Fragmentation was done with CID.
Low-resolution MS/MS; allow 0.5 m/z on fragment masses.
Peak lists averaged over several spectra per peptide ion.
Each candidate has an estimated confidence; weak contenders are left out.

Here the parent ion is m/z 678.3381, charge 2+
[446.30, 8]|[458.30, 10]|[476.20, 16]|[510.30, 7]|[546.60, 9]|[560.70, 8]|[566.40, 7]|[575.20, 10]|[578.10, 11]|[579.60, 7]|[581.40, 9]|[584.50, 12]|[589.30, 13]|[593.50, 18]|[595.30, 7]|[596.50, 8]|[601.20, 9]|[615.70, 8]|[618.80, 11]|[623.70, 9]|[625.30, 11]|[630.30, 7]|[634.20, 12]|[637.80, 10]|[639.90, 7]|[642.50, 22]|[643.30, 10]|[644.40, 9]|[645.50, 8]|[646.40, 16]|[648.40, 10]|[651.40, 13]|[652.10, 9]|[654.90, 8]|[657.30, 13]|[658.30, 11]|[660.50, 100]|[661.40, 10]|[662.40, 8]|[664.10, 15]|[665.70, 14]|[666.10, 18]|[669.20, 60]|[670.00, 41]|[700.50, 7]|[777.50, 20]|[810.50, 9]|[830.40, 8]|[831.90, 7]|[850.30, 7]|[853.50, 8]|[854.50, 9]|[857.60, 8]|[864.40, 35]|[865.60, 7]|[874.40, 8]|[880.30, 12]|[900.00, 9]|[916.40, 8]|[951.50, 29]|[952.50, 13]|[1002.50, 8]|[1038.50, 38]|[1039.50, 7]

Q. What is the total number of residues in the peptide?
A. 13 residues.

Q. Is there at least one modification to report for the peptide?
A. None to report.

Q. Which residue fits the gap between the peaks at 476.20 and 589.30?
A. It works out to 113.10, which fits leucine or isoleucine (L/I) (residue mass 113.08).

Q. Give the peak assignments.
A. 476.20: y4+; 589.30: y5+; 593.50: y11++; 669.20: parent-H2O++; 777.50: y7+; 864.40: y8+; 865.60: y8+ 13C; 951.50: y9+; 952.50: y9+ 13C; 1038.50: y10+; 1039.50: y10+ 13C

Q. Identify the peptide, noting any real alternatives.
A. IGFSSSTSIEAEK [firm]